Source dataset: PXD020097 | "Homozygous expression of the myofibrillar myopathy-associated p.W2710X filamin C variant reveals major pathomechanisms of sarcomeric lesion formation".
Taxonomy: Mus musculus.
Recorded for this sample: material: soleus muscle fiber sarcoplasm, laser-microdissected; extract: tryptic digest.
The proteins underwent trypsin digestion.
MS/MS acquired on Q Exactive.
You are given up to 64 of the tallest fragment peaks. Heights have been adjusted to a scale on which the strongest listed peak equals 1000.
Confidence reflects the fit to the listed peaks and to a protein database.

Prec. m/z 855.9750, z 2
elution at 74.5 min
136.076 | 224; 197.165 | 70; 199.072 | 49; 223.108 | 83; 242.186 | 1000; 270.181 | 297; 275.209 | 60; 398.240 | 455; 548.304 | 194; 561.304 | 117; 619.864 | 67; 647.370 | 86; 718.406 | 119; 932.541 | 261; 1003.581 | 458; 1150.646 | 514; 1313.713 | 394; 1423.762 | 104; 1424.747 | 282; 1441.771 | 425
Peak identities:
| m/z | ion |
|---|---|
| 136.08 | immonium Y |
| 242.19 | a2 |
| 270.18 | b2 |
| 275.21 | y2 |
| 398.24 | b3 |
| 548.30 | y5 |
| 561.30 | b4 |
| 647.37 | y6 |
| 718.41 | y7 |
| 932.54 | y9 |
| 1003.58 | y10 |
| 1150.65 | y11 |
| 1313.71 | y12 |
| 1423.76 | y13-H2O |
| 1424.75 | y13-NH3 |
| 1441.77 | y13 |
Peptide: (cam)-VIQYFATIAVTGDKK (medium)
Observed mass: 1709.935 Da